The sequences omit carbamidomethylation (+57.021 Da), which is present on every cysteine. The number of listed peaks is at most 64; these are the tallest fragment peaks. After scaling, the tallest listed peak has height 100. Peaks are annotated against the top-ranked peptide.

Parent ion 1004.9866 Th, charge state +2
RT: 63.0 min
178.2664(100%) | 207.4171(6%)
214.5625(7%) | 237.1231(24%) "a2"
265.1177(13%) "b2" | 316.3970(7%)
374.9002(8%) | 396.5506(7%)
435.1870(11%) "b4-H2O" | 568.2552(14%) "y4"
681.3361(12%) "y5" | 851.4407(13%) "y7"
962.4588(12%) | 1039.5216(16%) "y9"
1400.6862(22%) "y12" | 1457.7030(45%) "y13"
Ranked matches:
1. TYTSVGPTYSTAVLNCFK (prob. 0.90)
Mods: only the fixed ones
Calculated monoisotopic mass: 2007.9612 Da
Precursor error: -1.3 ppm
Bonds covered: 7 of 17
Stretches of unproven order: T1-Y2, T3-V5, P7-Y9, S10-T11, A12-V13, N15-K18

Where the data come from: Conditions of this sample: organism: Papio (baboon). Digestion of the proteins employed trypsin. Acquired on Orbitrap Fusion Lumos with HCD.